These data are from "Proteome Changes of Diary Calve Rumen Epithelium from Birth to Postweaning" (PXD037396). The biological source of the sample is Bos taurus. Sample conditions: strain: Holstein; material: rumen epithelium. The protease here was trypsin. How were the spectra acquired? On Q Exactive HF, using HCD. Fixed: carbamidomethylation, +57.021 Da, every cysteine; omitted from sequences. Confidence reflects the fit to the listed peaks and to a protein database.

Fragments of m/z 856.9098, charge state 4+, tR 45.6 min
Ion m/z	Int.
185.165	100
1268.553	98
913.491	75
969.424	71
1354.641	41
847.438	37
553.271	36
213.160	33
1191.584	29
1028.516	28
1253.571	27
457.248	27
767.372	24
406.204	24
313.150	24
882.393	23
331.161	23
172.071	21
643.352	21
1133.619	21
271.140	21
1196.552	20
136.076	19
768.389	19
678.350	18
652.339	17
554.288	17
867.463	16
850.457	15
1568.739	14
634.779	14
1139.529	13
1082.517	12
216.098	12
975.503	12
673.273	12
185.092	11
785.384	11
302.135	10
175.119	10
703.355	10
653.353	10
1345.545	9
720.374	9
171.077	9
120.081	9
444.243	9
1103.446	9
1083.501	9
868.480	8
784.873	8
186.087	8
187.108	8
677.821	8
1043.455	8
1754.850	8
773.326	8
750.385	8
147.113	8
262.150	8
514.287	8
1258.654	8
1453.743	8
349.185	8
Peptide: VITNFNSAHDTDQNLSVDVYYDPLGRPMDK (0.90)
Chemical formula: C149H226N40O51S
Precursor mass error: +1.7 ppm
Cleavages seen: 10 of 29
Protein: Protein-glutamine gamma-glutamyltransferase E (TGM3, A6QP57)
Position in protein: 292-321
Organism: Bos taurus
Residues whose order the peaks leave open: V1-I2, T3-A8, H9-L15, S16-V17, D18-V19, P23-L24, G25-D29
Interpreted peaks: 120.081 -> immonium F, 136.076 -> immonium Y, 147.113 -> y1, 185.165 -> a2, 213.160 -> b2, 302.135 -> internal-SVD, 457.248 -> y8(2+), 677.821 -> y11(2+), 703.355 -> y6, 784.873 -> y13(2+), 847.438 -> b8, 913.491 -> y8, 1028.516 -> y9, 1191.584 -> y10, 1354.641 -> y11, 1568.739 -> y13, 1754.850 -> y15